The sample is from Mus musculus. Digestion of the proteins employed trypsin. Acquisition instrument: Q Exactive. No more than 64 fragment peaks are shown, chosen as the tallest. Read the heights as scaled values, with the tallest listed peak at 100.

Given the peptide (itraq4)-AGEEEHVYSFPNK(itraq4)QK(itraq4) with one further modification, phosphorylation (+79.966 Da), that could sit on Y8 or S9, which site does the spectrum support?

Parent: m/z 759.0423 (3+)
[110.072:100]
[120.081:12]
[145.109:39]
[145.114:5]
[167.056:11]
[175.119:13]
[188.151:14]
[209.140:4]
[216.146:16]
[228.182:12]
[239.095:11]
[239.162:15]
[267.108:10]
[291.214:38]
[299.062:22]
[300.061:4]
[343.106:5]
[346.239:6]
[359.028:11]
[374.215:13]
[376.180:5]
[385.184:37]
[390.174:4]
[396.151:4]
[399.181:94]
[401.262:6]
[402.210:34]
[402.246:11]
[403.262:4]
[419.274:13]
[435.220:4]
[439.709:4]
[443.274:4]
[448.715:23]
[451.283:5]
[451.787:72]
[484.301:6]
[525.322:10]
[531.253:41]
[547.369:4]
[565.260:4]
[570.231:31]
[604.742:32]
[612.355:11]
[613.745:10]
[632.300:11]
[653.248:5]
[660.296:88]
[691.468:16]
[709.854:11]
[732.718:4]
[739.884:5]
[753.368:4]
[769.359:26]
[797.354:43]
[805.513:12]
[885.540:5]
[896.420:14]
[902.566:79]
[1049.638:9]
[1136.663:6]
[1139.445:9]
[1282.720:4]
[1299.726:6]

Modification at Y8 explains b8++ at 570.231, y7 at 1136.663 and b8 at 1139.445; modification at S9 does not. Result: site Y8, (itraq4)-AGEEEHVY(ph)SFPNK(itraq4)QK(itraq4).

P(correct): 99%
Annotation: y1 291.21; y2 419.27; y3 691.47; y3++ 346.24; y4 805.51; y4++ 403.26; y5 902.57; y5++ 451.79; y6 1049.64; y6++ 525.32; y7 1136.66; y9++ 739.88; b1 216.15; b3 402.21; b4 531.25; b5 660.30; b6 797.35; b6++ 399.18; b7 896.42; b7++ 448.72; b8 1139.45; b8++ 570.23; b9++ 613.75; y2-H2O 401.26; y2-NH3 402.25; y5-NH3 885.54; y5-NH3++ 443.27; b6-H2O++ 390.17; b7-H2O++ 439.71; b9-H2O++ 604.74; a1 188.15; a3 374.22; a5 632.30; a6 769.36; precursor-NH3+++ 753.37; int EH 267.11; int VY(ph) 343.11; int EEH 396.15; int PNK(itraq4) 484.30; int PNK(itraq4)Q 612.36; imm. H 110.07; imm. F 120.08; cleaved tag 145.11